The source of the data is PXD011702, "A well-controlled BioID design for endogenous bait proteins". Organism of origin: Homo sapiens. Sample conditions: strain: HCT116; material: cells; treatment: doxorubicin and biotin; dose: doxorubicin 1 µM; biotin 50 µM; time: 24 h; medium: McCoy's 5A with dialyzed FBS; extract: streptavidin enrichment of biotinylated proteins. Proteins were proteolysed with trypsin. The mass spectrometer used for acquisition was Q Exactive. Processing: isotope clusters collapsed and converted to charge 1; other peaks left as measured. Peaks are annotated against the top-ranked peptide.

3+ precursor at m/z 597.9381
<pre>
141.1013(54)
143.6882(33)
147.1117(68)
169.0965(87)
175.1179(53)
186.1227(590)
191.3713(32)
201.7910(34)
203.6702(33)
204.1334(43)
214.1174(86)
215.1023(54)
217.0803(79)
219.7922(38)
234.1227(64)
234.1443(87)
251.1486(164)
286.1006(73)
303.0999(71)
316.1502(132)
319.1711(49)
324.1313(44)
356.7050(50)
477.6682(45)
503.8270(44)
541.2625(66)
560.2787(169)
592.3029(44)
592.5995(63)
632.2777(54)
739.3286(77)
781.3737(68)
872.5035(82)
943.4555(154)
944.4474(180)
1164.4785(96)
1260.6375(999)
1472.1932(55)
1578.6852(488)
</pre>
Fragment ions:
mz,ion
147.1117,y1+
234.1443,y2+
1164.4785,y10+
632.2777,y11++
739.3286,y13++
1578.6852,y14+
214.1174,b2+
186.1227,a2+
316.1502,int(VTD)
324.1313,int(HDA)
Match: NVTDVVNTC(+119.00)HDAGISK (confidence 0.35)
Precursor neutral mass: 1790.792 Da